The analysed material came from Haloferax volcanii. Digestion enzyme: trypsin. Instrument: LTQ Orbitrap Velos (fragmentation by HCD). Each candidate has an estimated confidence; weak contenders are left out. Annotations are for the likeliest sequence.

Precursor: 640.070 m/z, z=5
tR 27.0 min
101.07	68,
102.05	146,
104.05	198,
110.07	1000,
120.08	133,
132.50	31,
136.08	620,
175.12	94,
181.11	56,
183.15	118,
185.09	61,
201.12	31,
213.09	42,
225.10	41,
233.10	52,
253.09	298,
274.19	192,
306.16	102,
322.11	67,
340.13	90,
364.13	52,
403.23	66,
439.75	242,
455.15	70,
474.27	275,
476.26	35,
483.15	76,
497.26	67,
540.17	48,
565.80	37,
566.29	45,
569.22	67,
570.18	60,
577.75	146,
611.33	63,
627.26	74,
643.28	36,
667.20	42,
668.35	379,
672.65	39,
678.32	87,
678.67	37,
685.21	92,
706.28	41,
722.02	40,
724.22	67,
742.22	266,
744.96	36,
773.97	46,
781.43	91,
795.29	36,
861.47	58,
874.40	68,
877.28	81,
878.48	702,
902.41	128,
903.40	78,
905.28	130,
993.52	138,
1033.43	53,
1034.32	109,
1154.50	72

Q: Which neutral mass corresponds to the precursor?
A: 3195.314 Da [(m/z − 1.00728) × 5].

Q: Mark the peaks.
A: immonium Q (101.07) | immonium E (102.05) | immonium M (104.05) | immonium H (110.07) | immonium F (120.08) | immonium Y (136.08) | y1 (175.12) | PD-CO internal (185.09) | PD internal (213.09) | DH-CO internal (225.10) | DH internal (253.09) | y2 (274.19) | y5++ (306.16) | b3-H2O (322.11) | b3 (340.13) | y3 (403.23) | y8++ (439.75) | b4 (455.15) | y4 (474.27) | DHDD internal (483.15) | y9++ (497.26) | b5 (570.18) | y5 (611.33) | b6-H2O (667.20) | y6 (668.35) | b6 (685.21) | b7-H2O (724.22) | b7 (742.22) | y7 (781.43) | y8-NH3 (861.47) | y8 (878.48) | b8 (905.28) | y9 (993.52) | b9 (1034.32)

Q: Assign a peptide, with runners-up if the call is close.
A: SDHDDDGYEMPDREEFQHDPLGHAEVR
Match probability: 99%
Other contenders: n/a

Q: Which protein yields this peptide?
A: Deoxyhypusine synthase (JK351_15705, A0A8T5CR17), residues 2 to 28 (other genes whose proteins hold it: 1).

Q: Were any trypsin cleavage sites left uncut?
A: Missed cleavages: 1; C-terminal to R13.